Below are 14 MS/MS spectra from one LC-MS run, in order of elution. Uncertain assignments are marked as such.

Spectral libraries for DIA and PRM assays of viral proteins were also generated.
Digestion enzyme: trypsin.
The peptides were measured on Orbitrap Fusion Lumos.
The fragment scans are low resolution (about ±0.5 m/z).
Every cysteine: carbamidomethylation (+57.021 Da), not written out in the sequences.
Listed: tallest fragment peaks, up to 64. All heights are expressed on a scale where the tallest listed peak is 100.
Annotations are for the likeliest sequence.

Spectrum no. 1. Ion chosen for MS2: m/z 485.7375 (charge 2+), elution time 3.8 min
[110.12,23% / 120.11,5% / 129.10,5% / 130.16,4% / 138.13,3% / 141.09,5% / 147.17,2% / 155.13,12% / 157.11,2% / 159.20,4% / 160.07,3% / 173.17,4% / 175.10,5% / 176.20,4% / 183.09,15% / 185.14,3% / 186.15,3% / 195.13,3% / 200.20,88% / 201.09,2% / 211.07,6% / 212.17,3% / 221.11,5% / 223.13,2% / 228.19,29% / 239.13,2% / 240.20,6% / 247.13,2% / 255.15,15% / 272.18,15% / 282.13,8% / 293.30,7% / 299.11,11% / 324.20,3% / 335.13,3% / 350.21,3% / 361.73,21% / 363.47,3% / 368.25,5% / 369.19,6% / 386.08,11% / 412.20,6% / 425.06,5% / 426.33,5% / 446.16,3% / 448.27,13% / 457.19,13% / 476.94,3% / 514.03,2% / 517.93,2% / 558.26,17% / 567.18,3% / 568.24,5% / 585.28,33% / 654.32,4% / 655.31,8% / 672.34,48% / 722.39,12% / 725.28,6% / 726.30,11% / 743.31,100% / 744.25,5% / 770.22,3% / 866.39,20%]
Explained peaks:
y1+ +R 175.10
y5+ 585.28
y6+ +S 672.34
y7+ +A 743.31
b2+ +LN 228.19
b3+ +A 299.11
b4+ +S 386.08
b5+ +A 457.19
y1-H2O+ 157.11
y5-H2O+ 567.18
y5-NH3+ 568.24
y6-H2O+ 654.32
y6-NH3+ 655.31
y7-H2O+ 725.28
y7-NH3+ 726.30
b2-NH3+ 211.07
b3-NH3+ 282.13
b4-H2O+ 368.25
b4-NH3+ 369.19
a2+ 200.20
immonium H 110.12
y7+ isotope 744.25
Proposed peptides:
- LNASASDHR [secure]
Elemental formula: C38H63N15O15
Precursor error: -2.4 ppm
Explained intensity: 62%
Order not fixed by the main ion series: L1-N2, S6-H8

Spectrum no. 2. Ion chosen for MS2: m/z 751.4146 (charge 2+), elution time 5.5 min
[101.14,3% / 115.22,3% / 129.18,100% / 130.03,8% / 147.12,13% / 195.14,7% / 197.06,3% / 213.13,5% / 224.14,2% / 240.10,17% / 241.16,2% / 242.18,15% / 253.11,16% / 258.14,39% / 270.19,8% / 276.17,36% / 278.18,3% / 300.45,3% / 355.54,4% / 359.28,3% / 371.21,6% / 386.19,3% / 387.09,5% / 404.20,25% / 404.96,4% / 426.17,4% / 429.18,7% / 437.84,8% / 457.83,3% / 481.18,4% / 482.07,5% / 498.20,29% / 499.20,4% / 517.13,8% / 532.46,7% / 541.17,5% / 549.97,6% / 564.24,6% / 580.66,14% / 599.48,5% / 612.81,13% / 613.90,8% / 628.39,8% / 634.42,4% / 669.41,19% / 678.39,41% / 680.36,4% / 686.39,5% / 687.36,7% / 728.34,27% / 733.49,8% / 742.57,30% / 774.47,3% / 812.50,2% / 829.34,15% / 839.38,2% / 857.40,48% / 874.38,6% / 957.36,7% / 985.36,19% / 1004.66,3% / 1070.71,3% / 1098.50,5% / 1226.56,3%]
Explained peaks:
y1+ +K 147.12
y2+ +E 276.17
y3+ +K 404.20
y4+ +L 517.13
y6+ +EQ 774.47
y8+ +TE 1004.66
b2+ +IR 270.19
b4+ +LD 498.20
b5+ +T 599.48
b6+ +E 728.34
b7+ +E 857.40
b8+ +Q 985.36
b9+ +L 1098.50
b10+ +K 1226.56
b11++ +E 678.39
y1-H2O+ 129.18
y2-H2O+ 258.14
y3-H2O+ 386.19
y3-NH3+ 387.09
y5-NH3+ 628.39
b2-NH3+ 253.11
b4-NH3+ 481.18
b7-H2O+ 839.38
b11-H2O++ 669.41
a2+ 242.18
a7+ 829.34
precursor-H2O++ 742.57
Proposed peptides:
- IRLDTEEQLKEK [secure]
Elemental formula: C64H112N18O23
Precursor error: -0.1 ppm
Explained intensity: 72%
Order not fixed by the main ion series: I1-R2, L3-D4

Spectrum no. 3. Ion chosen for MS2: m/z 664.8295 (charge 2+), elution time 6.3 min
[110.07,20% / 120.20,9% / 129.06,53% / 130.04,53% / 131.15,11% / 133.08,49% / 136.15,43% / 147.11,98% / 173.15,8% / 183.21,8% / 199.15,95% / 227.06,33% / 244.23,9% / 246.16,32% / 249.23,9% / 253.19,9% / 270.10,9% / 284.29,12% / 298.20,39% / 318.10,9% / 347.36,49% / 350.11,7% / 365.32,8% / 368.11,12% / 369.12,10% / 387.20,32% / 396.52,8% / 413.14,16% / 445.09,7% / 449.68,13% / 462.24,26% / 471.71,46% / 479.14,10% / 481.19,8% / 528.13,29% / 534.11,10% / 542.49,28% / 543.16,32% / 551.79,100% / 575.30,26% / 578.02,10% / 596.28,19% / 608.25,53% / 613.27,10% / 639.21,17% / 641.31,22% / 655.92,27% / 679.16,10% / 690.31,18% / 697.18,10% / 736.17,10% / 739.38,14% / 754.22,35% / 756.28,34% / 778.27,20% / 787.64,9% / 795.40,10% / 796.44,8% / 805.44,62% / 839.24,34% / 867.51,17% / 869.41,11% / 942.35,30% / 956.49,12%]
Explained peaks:
y1+ +K 147.11
y2+ +V 246.16
y3+ +T 347.36
y4+ +D 462.24
y5+ +I 575.30
y6+ +D 690.31
y7+ +D 805.44
y8+ +H 942.35
y8++ 471.71
y9++ +C 551.79
y10++ +L 608.25
b2+ +LL 227.06
b3+ +C 387.20
b5+ +HD 639.21
b6+ +D 754.22
b7+ +I 867.51
y1-H2O+ 129.06
y4-NH3+ 445.09
a2+ 199.15
precursor-H2O++ 655.92
immonium H 110.07
Proposed peptides:
- LLCHDDIDTVK [secure]
Elemental formula: C56H93N15O20S
Precursor error: +0.2 ppm
Explained intensity: 55%
Order not fixed by the main ion series: none

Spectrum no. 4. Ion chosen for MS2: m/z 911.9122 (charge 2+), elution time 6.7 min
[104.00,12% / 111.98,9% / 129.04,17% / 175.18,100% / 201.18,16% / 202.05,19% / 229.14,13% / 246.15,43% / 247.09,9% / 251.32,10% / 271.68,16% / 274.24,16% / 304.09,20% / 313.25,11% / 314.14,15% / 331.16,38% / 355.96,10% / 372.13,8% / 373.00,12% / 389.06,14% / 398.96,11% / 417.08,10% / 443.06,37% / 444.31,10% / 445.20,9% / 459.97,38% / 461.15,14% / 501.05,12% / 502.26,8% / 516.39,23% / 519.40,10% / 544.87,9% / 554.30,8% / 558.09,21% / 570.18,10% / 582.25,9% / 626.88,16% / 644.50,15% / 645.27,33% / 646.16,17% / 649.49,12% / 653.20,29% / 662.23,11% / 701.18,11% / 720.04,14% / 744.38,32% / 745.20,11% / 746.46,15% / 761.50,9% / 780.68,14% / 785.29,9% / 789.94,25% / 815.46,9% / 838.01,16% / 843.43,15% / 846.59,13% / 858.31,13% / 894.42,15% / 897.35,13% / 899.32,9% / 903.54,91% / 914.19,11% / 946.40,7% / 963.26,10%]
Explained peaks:
y1+ +R 175.18
y2+ +R 331.16
y3+ +E 459.97
y6+ +VSD 761.50
y9++ +GNV 516.39
y15++ 846.59
b2+ +MN 246.15
b9+ 963.26
y2-H2O+ 313.25
y5-NH3+ 645.27
y6-NH3+ 744.38
y7-NH3+ 843.43
b2-NH3+ 229.14
b4-H2O+ 372.13
b4-NH3+ 373.00
b5-H2O+ 501.05
b9-NH3+ 946.40
y5+ or b6-NH3+ 662.23
y3+ isotope 461.15
y5-NH3+ isotope 646.16
y6-NH3+ isotope 745.20
Proposed peptides:
- MNSGECLGNVVSDERR [secure]
Elemental formula: C70H119N25O28S2
Precursor error: +0.0 ppm
Explained intensity: 41%
Order not fixed by the main ion series: S3-L7, G8-N9, V11-D13

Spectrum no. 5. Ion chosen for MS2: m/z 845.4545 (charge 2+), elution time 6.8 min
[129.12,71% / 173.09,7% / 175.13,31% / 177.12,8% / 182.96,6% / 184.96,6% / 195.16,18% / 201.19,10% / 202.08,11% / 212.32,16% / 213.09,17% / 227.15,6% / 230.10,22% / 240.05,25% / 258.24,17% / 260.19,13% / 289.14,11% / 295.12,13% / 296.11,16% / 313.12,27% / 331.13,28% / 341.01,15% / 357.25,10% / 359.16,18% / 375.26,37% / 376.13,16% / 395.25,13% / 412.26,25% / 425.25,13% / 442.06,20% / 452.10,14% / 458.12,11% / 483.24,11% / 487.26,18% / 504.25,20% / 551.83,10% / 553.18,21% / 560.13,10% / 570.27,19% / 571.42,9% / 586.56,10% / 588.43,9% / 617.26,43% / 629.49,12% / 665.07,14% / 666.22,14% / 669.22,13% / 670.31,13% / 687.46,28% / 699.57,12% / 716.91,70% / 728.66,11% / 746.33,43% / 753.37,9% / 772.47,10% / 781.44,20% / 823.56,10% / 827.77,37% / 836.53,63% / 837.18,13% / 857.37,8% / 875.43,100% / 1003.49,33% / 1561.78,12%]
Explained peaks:
y1+ +R 175.13
y3+ +SL 375.26
y4+ +E 504.25
y5+ +L 617.26
y6+ +E 746.33
y7+ +E 875.43
y8+ +K 1003.49
y9++ +V 551.83
y12++ +TQT 716.91
y13+ +E 1561.78
y13++ 781.44
b2+ +KE 258.24
b3+ +T 359.16
b4+ +Q 487.26
b5+ +T 588.43
b6+ +V 687.46
y3-H2O+ 357.25
y7-H2O+ 857.37
b2-H2O+ 240.05
b5-H2O+ 570.27
a2+ 230.10
a3+ 331.13
precursor-H2O++ 836.53
b5-H2O+ isotope 571.42
Proposed peptides:
- KETQTVKEELESLR [secure]
Elemental formula: C71H124N20O27
Precursor error: -0.0 ppm
Explained intensity: 54%
Order not fixed by the main ion series: S12-L13

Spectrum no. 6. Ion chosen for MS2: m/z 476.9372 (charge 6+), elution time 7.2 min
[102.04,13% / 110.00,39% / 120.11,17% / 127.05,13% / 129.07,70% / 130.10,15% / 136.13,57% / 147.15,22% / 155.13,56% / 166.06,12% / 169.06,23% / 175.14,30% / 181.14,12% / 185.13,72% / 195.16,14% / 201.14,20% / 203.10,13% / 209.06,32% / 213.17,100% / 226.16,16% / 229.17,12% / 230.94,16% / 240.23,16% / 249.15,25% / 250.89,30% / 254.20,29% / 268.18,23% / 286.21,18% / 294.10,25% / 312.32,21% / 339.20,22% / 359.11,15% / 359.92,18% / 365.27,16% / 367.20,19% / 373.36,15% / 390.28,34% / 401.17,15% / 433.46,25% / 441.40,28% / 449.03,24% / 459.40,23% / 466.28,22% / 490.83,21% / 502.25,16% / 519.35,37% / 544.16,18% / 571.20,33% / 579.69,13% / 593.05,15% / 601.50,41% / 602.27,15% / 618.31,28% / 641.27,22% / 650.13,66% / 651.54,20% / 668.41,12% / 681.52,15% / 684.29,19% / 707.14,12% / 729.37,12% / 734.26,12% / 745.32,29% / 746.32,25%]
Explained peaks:
y1+ +R 175.14
y3+ +SK 390.28
y4+ +E 519.35
y5+ +V 618.31
y10++ 601.50
y11++ +P 650.13
b2+ +VL 213.17
b3+ +V 312.32
b5+ +PG 466.28
y2-NH3+ 286.21
y4-NH3+ 502.25
y6-NH3+ 729.37
b2-H2O+ 195.16
a2+ 185.13
immonium H 110.00
Proposed peptides:
- VLVPGIPGHHAAIKPAPPQTEQVESKR [secure]
Elemental formula: C128H210N38O36
Precursor error: +0.9 ppm
Explained intensity: 34%
Order not fixed by the main ion series: V1-L2, P4-G5, I6-A16, P18-Q22, S25-K26

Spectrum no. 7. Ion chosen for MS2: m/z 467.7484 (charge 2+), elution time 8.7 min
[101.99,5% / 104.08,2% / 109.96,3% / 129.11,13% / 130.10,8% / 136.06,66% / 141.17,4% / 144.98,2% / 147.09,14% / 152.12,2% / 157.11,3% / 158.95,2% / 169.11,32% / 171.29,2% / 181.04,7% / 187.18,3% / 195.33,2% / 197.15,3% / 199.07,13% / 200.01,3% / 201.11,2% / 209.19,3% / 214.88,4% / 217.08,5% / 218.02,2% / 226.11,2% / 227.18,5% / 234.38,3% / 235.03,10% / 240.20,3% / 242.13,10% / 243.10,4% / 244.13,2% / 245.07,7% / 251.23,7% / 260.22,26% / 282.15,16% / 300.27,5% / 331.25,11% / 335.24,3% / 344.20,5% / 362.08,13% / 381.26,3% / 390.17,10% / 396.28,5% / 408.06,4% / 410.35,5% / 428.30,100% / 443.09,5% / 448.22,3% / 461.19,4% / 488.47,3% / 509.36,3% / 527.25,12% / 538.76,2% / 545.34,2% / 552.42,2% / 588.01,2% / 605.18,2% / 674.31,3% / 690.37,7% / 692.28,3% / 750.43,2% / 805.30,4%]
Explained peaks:
y1+ +K 147.09
y2+ +L 260.22
y3+ +A 331.25
y4+ +P 428.30
y5+ +V 527.25
y6+ +Y 690.37
b2+ +ED 245.07
b3+ +Y 408.06
y1-H2O+ 129.11
y2-H2O+ 242.13
y5-H2O+ 509.36
b3-H2O+ 390.17
a1+ 101.99
a2+ 217.08
immonium Y 136.06
Proposed peptides:
- EDYVPALK [secure]
Elemental formula: C43H67N9O14
Precursor error: +1.6 ppm
Explained intensity: 56%
Order not fixed by the main ion series: E1-D2

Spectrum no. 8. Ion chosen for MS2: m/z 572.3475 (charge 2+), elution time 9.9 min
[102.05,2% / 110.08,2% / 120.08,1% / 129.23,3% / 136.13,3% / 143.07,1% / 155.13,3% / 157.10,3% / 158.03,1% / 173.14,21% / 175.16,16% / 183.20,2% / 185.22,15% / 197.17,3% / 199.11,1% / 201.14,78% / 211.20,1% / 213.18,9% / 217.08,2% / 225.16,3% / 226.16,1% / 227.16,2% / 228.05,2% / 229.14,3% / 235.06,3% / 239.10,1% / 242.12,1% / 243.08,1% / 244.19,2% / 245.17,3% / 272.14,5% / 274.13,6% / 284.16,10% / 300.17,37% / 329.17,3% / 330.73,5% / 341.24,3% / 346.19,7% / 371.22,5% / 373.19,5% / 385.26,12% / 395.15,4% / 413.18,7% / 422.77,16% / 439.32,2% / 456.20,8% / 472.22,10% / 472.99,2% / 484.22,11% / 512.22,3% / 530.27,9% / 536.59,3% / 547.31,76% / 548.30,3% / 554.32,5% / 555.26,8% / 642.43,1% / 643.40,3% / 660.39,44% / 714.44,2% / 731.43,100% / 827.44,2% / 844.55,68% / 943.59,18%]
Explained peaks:
y1+ +R 175.16
y4+ +PFK 547.31
y5+ +L 660.39
y5++ 330.73
y6+ +A 731.43
y7+ +L 844.55
y7++ 422.77
y8+ +V 943.59
y8++ 472.22
b2+ +AE 201.14
b3+ +V 300.17
b4+ +L 413.18
b5+ +A 484.22
y1-H2O+ 157.10
y4-NH3+ 530.27
y5-NH3+ 643.40
y7-NH3+ 827.44
b4-H2O+ 395.15
a2+ 173.14
a3+ 272.14
a4+ 385.26
immonium F 120.08
y4+ isotope 548.30
Proposed peptides:
- AEVLALPFKR [secure]
Elemental formula: C54H90N14O13
Precursor error: -0.6 ppm
Explained intensity: 79%
Order not fixed by the main ion series: A1-E2, P7-K9

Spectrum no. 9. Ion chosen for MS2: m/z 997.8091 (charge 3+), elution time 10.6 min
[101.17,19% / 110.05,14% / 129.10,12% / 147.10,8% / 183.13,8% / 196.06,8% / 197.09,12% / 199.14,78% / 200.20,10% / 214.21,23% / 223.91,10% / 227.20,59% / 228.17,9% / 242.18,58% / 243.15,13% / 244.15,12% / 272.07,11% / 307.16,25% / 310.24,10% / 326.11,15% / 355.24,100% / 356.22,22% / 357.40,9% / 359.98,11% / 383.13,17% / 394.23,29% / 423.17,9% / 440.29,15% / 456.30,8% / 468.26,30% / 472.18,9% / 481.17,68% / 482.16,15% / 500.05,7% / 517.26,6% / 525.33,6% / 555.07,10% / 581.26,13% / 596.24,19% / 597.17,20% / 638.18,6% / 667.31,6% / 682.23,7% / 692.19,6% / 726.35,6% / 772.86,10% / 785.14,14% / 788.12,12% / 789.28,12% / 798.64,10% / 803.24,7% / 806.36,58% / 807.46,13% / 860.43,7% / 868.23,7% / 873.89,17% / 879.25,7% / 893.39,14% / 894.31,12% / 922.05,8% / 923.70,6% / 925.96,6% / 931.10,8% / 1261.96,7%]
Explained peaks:
y1+ +K 147.10
y2+ +C 307.16
y3+ +S 394.23
y4+ +S 481.17
y5+ +D 596.24
y7+ +PL 806.36
y8+ +S 893.39
y17++ 931.10
b2+ +LL 227.20
b3+ +Q 355.24
b4+ +L 468.26
b5+ +L 581.26
y1-H2O+ 129.10
y6-NH3+ 692.19
y17-H2O++ 922.05
a2+ 199.14
a4+ 440.29
y16++ or y24-H2O+++ 873.89
immonium H 110.05
b3+ isotope 356.22
y4+ isotope 482.16
y7+ isotope 807.46
Proposed peptides:
- LLQLLTCSSDDRGHSSLTNSPLDSSCK [secure]
Elemental formula: C121H203N37O47S2
Precursor error: -0.6 ppm
Explained intensity: 57%
Order not fixed by the main ion series: T6-D10, D11-N19, P21-L22

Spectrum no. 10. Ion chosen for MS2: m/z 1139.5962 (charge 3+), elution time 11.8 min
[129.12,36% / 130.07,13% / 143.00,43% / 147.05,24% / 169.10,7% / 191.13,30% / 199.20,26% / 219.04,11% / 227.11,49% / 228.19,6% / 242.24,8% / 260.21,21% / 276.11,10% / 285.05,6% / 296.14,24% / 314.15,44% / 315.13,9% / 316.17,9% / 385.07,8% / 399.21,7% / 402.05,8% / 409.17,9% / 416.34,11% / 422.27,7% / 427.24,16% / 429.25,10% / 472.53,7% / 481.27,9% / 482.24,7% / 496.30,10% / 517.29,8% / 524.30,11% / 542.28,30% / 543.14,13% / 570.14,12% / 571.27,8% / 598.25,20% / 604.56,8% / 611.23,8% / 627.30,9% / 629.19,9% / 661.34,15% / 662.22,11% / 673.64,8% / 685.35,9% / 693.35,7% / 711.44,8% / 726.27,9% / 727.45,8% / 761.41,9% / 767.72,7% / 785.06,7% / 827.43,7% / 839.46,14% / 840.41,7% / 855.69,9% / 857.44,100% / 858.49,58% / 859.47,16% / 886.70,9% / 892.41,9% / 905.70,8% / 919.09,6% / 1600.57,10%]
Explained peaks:
y1+ +K 147.05
y2+ +I 260.21
y4+ +GV 416.34
y5+ +T 517.29
y7+ +GS 661.34
y9+ +PV 857.44
y9++ 429.25
b2+ +SM 219.04
b3+ +P 316.17
y1-H2O+ 129.12
y2-H2O+ 242.24
y4-NH3+ 399.21
y9-H2O+ 839.46
b6-H2O+ 627.30
a2+ 191.13
y28+++ or b27+++ 886.70
y9+ isotope 858.49
Proposed peptides:
- SMPESLDSPTSGRPGVTSLTAAAAFKPVGSTGVIK [probable]
Elemental formula: C148H246N40O50S
Precursor error: +0.3 ppm
Explained intensity: 39%
Order not fixed by the main ion series: S1-M2, E4-K26, P27-V28, G29-S30, G32-V33

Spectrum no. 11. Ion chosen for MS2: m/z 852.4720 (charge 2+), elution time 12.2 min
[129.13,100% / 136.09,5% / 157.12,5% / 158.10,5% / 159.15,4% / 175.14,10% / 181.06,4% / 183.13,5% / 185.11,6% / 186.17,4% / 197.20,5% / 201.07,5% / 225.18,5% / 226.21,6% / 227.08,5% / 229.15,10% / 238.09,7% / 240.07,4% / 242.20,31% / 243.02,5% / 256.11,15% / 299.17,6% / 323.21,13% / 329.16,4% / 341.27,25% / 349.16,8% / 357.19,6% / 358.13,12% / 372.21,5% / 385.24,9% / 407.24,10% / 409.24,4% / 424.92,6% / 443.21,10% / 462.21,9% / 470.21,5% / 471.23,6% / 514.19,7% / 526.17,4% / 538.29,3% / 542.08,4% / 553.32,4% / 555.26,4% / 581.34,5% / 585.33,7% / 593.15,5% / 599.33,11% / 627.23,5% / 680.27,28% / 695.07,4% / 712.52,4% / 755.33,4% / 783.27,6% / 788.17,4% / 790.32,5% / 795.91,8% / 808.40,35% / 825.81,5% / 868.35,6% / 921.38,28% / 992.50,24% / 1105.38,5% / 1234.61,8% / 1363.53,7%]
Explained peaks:
y1+ +R 175.14
y3+ +SS 349.16
y4+ +I 462.21
y5+ +M 593.15
y6+ +S 680.27
y7+ +Q 808.40
y8+ +L 921.38
y9+ +A 992.50
y10++ +L 553.32
y11+ +E 1234.61
y14++ +KVE 795.91
b2+ +LK 242.20
b3+ +V 341.27
b4+ +E 470.21
b5+ +E 599.33
b6+ +L 712.52
y1-H2O+ 157.12
y7-H2O+ 790.32
b2-NH3+ 225.18
b3-H2O+ 323.21
b5-H2O+ 581.34
Proposed peptides:
- LKVEELALQSMISSR [secure]
Elemental formula: C73H130N20O24S
Precursor error: +0.4 ppm
Explained intensity: 44%
Order not fixed by the main ion series: none

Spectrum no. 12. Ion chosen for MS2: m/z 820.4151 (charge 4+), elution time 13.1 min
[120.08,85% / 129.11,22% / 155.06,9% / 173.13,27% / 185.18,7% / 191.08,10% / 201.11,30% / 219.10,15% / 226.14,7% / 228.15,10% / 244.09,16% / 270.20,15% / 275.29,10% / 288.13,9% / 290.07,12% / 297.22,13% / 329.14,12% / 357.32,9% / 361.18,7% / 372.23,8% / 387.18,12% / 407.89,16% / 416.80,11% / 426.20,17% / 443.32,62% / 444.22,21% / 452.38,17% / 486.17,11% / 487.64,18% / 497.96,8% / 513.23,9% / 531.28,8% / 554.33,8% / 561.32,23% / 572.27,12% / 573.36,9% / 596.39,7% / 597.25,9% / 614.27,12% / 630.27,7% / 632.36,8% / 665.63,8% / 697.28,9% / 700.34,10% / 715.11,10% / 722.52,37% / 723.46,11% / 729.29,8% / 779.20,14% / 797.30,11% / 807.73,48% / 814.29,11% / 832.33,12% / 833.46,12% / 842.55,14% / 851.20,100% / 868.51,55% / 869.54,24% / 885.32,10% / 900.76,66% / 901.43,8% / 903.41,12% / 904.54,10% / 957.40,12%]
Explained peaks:
y2+ +KK 275.29
y4+ +PA 443.32
y5+ +E 572.27
y6+ +K 700.34
y8+ +PA 868.51
y13++ 665.63
y14++ +N 722.52
y16++ +GL 807.73
y17++ +S 851.20
y18++ +V 900.76
b2+ +AE 201.11
b3+ +Q 329.14
b5+ +DS 531.28
b6+ +T 632.36
b8+ +TV 832.33
b9+ +A 903.41
b17++ 833.46
y1-H2O+ 129.11
y5-H2O+ 554.33
b5-H2O+ 513.23
b6-H2O+ 614.27
a2+ 173.13
b4-H2O+ or y4-NH3+ 426.20
b10-NH3+ or y19++ 957.40
immonium F 120.08
y8+ isotope 869.54
Proposed peptides:
- AEQDSTTVAAFASSLVSGLNSSASEPAKEPAKK [secure]
Elemental formula: C139H228N38O53
Precursor error: -0.0 ppm
Explained intensity: 62%
Order not fixed by the main ion series: A1-E2, D4-S5, T7-V8, A10-L15, G18-L19, S21-E25, P26-A27, P30-A31

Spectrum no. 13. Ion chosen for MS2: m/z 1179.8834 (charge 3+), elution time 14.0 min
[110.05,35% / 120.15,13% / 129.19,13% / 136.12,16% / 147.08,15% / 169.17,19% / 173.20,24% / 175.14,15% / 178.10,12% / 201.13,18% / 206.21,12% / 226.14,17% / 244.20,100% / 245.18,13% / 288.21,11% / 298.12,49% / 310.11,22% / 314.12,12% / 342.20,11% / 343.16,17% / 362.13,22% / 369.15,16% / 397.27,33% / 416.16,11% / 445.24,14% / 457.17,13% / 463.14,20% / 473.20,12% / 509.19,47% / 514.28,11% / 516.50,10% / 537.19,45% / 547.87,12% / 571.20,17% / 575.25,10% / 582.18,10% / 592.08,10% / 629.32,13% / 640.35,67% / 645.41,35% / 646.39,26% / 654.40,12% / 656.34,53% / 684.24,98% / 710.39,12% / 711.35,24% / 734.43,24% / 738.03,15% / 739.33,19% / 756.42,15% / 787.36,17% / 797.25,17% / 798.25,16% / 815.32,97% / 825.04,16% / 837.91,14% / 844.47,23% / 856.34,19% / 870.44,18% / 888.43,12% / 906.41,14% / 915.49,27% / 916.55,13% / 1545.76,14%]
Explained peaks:
y1+ +R 175.14
y2+ +L 288.21
y5+ +PFL 645.41
y7+ +AQ 844.47
y8+ +A 915.49
b2+ +VT 201.13
y6-NH3+ 756.42
b3-H2O+ 314.12
a2+ 173.20
b15+++ or y10++ 575.25
b20+++ or y20-H2O+++ 797.25
y23+++ or b8-NH3+ 906.41
immonium H 110.05
immonium F 120.15
immonium Y 136.12
y8+ isotope 916.55
Proposed peptides:
- VTMDDFLTAHHEMGHIQYDM(+15.99)AYAAQPFLLR [uncertain]
- VTMDDFLTAHHEM(+15.99)GHIQYDMAYAAQPFLLR [outside chance]
- VTM(+15.99)DDFLTAHHEMGHIQYDMAYAAQPFLLR [outside chance]
The site of the modification is ambiguous.

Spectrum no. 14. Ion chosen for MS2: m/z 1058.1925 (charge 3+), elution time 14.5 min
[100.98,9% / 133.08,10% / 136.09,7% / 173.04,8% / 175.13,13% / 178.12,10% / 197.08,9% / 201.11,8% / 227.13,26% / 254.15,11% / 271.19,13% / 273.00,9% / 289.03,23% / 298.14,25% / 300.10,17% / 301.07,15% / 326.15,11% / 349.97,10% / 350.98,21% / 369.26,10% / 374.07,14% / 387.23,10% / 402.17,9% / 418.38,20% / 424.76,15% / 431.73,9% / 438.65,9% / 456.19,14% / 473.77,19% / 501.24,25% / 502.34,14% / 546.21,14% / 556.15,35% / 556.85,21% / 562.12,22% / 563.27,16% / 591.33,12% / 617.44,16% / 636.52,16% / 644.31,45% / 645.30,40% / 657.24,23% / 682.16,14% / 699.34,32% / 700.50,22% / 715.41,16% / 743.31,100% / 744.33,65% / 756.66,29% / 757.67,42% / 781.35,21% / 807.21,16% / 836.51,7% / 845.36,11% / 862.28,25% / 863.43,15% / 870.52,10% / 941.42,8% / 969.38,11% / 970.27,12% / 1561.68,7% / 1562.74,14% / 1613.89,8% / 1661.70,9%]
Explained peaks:
y1+ +R 175.13
y4+ +NCL 562.12
y5+ +H 699.34
y6+ +Y 862.28
y6++ 431.73
y13+ 1561.68
y13++ 781.35
b3+ +NRF 418.38
b5+ +PE 644.31
b6+ +V 743.31
b8+ +PE 969.38
b10++ +AA 556.15
b11++ +C 636.52
b13++ +QL 756.66
y6-NH3+ 845.36
b2-NH3+ 254.15
a6+ 715.41
a8+ 941.42
b2+ or y2-NH3+ 271.19
immonium Y 136.09
y6+ isotope 863.43
Proposed peptides:
- NRFPEVPEAACQLVSLEGLSLYHNCLR [secure]
Elemental formula: C138H218N40O42S2
Precursor error: -1.2 ppm
Explained intensity: 40%
Order not fixed by the main ion series: N1-F3, P4-E5, P7-E8, Q12-L13, S15-L21, N24-L26